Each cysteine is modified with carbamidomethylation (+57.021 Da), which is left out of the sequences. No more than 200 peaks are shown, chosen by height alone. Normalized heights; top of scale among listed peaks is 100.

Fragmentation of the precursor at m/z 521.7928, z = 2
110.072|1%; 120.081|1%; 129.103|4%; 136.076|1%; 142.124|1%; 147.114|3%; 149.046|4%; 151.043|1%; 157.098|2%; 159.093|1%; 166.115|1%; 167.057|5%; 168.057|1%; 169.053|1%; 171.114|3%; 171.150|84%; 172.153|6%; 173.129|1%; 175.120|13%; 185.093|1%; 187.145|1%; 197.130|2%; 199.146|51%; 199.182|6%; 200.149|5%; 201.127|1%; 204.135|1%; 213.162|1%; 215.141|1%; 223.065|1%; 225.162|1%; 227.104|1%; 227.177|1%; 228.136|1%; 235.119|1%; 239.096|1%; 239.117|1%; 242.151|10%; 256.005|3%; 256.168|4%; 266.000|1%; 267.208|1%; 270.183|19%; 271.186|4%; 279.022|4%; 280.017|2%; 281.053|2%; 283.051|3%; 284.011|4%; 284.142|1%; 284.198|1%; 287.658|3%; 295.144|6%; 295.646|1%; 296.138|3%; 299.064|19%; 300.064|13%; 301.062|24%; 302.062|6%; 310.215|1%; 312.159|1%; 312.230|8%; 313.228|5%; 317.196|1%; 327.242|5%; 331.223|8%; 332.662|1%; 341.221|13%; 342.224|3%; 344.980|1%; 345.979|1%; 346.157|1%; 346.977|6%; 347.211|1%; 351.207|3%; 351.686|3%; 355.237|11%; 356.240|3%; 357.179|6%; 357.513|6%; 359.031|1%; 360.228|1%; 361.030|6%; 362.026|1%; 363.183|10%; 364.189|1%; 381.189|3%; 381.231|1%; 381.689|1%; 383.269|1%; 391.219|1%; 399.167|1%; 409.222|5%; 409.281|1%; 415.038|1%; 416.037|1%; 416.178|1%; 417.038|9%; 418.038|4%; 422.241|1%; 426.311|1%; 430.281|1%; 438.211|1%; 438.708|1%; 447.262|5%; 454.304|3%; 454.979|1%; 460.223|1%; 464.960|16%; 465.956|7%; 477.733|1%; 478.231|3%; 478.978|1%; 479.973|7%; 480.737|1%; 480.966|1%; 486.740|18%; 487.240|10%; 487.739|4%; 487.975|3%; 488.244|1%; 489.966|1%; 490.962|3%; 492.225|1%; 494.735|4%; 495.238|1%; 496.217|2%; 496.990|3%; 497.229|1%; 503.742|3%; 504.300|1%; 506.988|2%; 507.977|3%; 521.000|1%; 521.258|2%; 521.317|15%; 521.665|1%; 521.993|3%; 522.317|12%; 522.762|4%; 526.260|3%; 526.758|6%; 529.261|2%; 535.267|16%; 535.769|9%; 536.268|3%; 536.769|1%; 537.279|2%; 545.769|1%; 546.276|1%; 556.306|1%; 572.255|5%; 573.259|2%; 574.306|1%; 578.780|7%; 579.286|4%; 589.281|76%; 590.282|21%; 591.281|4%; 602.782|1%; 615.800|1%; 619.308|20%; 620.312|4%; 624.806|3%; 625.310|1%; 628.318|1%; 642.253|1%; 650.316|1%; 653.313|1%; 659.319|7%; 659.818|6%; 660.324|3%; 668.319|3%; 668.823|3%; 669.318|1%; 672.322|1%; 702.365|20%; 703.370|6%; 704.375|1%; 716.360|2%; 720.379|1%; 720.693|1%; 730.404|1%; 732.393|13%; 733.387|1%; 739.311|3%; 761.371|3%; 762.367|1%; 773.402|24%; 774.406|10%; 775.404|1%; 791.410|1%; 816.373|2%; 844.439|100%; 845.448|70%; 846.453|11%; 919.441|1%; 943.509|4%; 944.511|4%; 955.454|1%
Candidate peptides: {"VVAALPEGMR": "99%"}
Modified residues: none
Monoisotopic mass: 1041.5641 Da
Precursor mass error: +6.7 ppm
Intensity explained: 54%
Source protein: Melanoma inhibitory activity protein 2 (MIA2, Q96PC5)
Protein positions: 630-639
Labelled peaks: internal-VA 171.114, a2 171.150, a2 M+1 172.153, y1 175.120, b2 199.146, b2 M+1 200.149, internal-PE 227.104, internal-VAA 242.151, internal-AAL 256.168, b3 270.183, b3 M+1 271.186, y5++ 295.144, y5++ M+1 295.646, a4 313.228, b4 341.221, b4 M+1 342.224, y3-NH3 346.157, y6++ 351.686, internal-VAAL 355.237, internal-VAAL M+1 356.240, y3 363.183, y3 M+1 364.189, a5 426.311, b5 454.304, y4 492.225, y5-NH3 572.255, y5-NH3 M+1 573.259, y5 589.281, y5 M+1 590.282, y5 M+2 591.281, y6 702.365, y6 M+1 703.370, y6 M+2 704.375, y7 773.402, y7 M+1 774.406, y7 M+2 775.404, y8 844.439, y8 M+1 845.448, y8 M+2 846.453, y9 943.509, y9 M+1 944.511

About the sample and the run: The material is from Homo sapiens. Peptides were produced with trypsin as the protease. Fragmented by HCD.